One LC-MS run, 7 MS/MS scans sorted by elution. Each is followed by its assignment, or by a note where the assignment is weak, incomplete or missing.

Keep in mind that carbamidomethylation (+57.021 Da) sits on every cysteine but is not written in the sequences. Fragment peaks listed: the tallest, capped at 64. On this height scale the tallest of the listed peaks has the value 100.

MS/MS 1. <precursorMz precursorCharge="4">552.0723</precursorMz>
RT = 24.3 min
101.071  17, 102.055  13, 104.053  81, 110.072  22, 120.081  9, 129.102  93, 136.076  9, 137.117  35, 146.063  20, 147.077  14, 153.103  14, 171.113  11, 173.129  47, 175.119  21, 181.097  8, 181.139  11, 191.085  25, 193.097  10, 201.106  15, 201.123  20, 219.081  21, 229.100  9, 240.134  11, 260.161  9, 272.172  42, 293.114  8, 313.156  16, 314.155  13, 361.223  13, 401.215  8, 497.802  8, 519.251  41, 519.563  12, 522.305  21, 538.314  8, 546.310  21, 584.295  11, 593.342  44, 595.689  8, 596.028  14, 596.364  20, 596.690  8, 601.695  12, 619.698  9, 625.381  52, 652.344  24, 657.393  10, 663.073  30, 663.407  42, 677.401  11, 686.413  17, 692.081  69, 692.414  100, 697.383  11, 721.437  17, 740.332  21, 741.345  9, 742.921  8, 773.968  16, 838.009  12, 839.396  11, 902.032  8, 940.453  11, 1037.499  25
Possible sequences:
  MSLAQKKDRVAQKKASFLR [99%]
Interpreted peaks: 101.071 (immonium Q); 104.053 (immonium M); 120.081 (immonium F); 175.119 (y1); 191.085 (a2); 219.081 (b2); 314.155 (b3-H2O); 361.223 (y6 2+); 522.305 (y4); 538.314 (b14 3+); 593.342 (y5); 601.695 (y15 3+); 625.381 (y16 3+); 663.073 (y17 3+); 663.407 (y17 3+ 13C); 692.081 (y18 3+); 692.414 (y18 3+ 13C); 721.437 (y6); 742.921 (b13 2+); 773.968 (y13 2+); 838.009 (y14 2+); 902.032 (y15 2+)

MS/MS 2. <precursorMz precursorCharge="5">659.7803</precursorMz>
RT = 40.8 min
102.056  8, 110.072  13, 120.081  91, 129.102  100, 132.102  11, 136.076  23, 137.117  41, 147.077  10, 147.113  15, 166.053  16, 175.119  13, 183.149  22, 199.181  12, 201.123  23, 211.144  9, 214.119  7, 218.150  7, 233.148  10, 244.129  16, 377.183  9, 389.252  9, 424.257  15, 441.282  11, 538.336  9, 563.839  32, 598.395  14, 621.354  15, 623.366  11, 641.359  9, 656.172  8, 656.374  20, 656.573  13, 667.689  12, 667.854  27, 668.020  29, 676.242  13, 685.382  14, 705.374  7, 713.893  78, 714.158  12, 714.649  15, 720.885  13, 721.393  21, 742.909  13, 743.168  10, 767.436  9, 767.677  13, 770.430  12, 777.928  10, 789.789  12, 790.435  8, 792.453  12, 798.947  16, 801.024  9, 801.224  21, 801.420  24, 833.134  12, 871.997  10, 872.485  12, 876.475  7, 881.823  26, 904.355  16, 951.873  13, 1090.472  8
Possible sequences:
  KVVNPLFEKRPKNFGIGQDIQPKRDLTR with an M+1 precursor [90%]
Interpreted peaks: 102.056 (immonium E); 120.081 (immonium F); 175.119 (y1); 211.144 (b2-NH3); 244.129 (y4-NH3 2+); 389.252 (y3); 424.257 (b4-NH3); 441.282 (b4); 538.336 (b5); 563.839 (y9 2+); 621.354 (y10 2+); 623.366 (b16 3+); 656.172 (prec-NH3 5+); 656.374 (prec-NH3 5+ 13C); 656.573 (prec-NH3 5+ 13C2); 685.382 (y11 2+); 705.374 (y12-NH3 2+); 713.893 (y12 2+); 770.430 (y13 2+); 789.789 (y20 3+); 790.435 (y14-NH3 2+); 798.947 (y14 2+); 872.485 (y15 2+); 881.823 (y22 3+); 951.873 (y24 3+)

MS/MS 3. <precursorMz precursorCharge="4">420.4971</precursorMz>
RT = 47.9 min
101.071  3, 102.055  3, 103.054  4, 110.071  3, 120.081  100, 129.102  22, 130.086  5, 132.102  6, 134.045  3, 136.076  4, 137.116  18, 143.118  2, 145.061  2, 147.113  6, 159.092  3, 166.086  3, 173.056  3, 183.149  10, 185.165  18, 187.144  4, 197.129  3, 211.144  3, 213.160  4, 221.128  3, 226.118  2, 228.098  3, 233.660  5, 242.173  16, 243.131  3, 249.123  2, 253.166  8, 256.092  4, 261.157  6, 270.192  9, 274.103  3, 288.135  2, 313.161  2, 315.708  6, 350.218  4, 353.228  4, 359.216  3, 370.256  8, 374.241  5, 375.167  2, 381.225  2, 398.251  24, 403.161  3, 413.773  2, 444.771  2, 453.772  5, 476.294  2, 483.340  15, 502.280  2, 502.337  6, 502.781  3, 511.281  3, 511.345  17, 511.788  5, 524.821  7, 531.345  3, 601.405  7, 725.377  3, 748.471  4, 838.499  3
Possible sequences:
  LRQIFN(deam)GTFVKLNK [99%]
Interpreted peaks: 101.071 (immonium Q); 120.081 (immonium F); 129.102 (y1-H2O); 130.086 (y1-NH3); 145.061 (internal N(deam)G-CO); 147.113 (y1); 173.056 (internal N(deam)G); 221.128 (internal TF-CO); 249.123 (internal TF); 253.166 (b2-NH3); 256.092 (internal N(deam)GT-H2O); 261.157 (y2); 270.192 (b2); 274.103 (internal N(deam)GT); 370.256 (a3); 374.241 (y3); 381.225 (b3-NH3); 398.251 (b3); 444.771 (y8-H2O 2+); 453.772 (y8 2+); 483.340 (a4); 502.280 (y9-H2O 2+); 502.337 (y4); 502.781 (y9-NH3 2+); 511.281 (y9 2+); 511.345 (b4); 601.405 (y5); 748.471 (y6)

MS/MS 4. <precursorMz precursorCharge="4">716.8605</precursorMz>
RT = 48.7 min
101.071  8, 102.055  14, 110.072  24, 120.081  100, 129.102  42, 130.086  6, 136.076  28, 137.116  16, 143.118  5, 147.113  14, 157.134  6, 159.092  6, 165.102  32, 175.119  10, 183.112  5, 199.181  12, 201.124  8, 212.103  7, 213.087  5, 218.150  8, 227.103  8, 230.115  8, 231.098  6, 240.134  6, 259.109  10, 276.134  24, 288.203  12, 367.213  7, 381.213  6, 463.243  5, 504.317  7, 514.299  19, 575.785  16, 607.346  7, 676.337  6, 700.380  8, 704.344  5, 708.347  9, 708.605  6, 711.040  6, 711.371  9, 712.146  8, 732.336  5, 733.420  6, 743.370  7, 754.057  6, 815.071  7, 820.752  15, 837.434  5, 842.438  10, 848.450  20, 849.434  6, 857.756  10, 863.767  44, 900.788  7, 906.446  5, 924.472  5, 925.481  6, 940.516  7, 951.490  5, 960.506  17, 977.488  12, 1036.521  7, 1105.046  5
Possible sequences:
  FQEAEERPKMFEELGQRLQHYAK [90%]
Interpreted peaks: 101.071 (immonium Q); 102.055 (immonium E); 110.072 (immonium H); 120.081 (immonium F); 129.102 (y1-H2O); 130.086 (y1-NH3); 136.076 (immonium Y); 147.113 (y1); 201.124 (y2-NH3); 218.150 (y2); 259.109 (b2-NH3); 276.134 (b2); 381.213 (y3); 607.346 (y10 2+); 711.040 (y17 3+); 711.371 (y17 3+ 13C); 754.057 (y18 3+); 820.752 (y20 3+); 863.767 (y21 3+); 906.446 (y22 3+)

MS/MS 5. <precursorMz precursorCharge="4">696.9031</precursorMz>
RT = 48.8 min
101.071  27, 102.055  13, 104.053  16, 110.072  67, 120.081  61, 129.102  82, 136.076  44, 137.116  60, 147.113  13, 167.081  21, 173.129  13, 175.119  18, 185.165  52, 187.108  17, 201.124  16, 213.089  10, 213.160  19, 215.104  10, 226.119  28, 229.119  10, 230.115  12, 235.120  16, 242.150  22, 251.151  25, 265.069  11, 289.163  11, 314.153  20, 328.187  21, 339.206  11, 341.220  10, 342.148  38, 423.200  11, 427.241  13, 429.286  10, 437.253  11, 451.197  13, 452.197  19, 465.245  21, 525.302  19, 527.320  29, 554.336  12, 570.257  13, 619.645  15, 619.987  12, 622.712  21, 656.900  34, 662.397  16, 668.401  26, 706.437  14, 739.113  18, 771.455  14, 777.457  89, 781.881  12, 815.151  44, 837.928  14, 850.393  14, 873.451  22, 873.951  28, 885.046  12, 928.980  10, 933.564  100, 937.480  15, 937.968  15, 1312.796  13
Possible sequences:
  (pyro)-QMVIDVLHPGKATVPKTEIREKLAK [90%]
Interpreted peaks: 101.071 (immonium Q); 102.055 (immonium E); 104.053 (immonium M); 110.072 (immonium H); 129.102 (y1-H2O); 147.113 (y1); 201.124 (y2-NH3); 314.153 (a3); 328.187 (internal VID); 342.148 (b3); 429.286 (y7 2+); 465.245 (internal DVLH); 570.257 (b5); 622.712 (y17 3+); 656.900 (y11 2+); 668.401 (y18 3+); 706.437 (y12 2+); 739.113 (y20 3+); 777.457 (y21 3+); 815.151 (y22 3+); 885.046 (y16 2+); 933.564 (y17 2+); 1312.796 (y11)

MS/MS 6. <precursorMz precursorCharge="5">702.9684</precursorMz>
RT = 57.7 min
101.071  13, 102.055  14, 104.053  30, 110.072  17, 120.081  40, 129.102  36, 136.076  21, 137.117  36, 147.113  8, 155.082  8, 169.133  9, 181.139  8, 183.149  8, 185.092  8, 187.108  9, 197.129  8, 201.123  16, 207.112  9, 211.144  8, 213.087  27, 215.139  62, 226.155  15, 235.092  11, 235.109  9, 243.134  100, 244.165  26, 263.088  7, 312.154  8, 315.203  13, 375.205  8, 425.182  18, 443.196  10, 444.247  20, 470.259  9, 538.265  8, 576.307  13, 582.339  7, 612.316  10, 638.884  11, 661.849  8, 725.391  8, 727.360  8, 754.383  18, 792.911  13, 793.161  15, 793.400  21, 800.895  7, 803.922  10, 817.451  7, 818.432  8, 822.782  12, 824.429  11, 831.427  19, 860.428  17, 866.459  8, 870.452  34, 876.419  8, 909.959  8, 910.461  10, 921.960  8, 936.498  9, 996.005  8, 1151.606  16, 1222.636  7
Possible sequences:
  LEVPDMNIRGPKVDVNAPDVQAPDWHLKMPK with an M+1 precursor [80%]
  anything else [20%]
Interpreted peaks: 101.071 (immonium Q); 102.055 (immonium E); 104.053 (immonium M); 110.072 (immonium H); 129.102 (y1-H2O); 147.113 (y1); 215.139 (a2); 226.155 (y2-H2O); 243.134 (b2); 244.165 (y2); 312.154 (internal VPD); 375.205 (y3); 443.196 (internal VPDM); 470.259 (y7 2+); 576.307 (y9 2+); 725.391 (b13 2+); 727.360 (internal PDMNIR); 831.427 (y14 2+); 1151.606 (y9); 1222.636 (b11)

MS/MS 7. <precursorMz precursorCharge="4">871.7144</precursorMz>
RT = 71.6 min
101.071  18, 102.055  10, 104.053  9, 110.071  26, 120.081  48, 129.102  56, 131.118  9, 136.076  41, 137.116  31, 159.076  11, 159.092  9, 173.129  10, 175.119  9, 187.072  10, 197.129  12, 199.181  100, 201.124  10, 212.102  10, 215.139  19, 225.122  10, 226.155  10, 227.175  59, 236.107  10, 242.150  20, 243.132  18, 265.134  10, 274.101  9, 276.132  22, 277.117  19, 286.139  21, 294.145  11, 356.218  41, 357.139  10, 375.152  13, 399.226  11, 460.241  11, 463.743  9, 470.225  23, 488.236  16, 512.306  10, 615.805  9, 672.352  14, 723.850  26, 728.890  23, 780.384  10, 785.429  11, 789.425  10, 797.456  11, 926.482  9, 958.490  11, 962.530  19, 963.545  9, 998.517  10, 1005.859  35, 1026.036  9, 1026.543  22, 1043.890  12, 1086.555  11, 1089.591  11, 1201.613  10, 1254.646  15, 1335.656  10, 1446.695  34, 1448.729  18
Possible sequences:
  IIELPFQNKHLSMFILLPKDVEDESTGLEK [60%]
  anything else [40%]
Interpreted peaks: 101.071 (immonium Q); 102.055 (immonium E); 104.053 (immonium M); 110.071 (immonium H); 120.081 (immonium F); 129.102 (y1-H2O); 199.181 (a2); 227.175 (b2); 356.218 (b3); 375.152 (internal ESTG); 723.850 (y13 2+); 958.490 (y17-NH3 2+); 1005.859 (y26 3+); 1086.555 (y28 3+); 1446.695 (y13)

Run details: The sample under study is from Homo sapiens. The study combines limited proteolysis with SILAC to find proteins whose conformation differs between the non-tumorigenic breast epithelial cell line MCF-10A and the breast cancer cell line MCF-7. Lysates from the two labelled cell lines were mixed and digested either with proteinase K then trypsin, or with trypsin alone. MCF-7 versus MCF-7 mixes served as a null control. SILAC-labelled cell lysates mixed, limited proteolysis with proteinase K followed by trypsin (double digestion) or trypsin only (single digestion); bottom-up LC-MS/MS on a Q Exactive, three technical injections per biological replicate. Protein cleavage by trypsin. Fragmentation was carried out by HCD.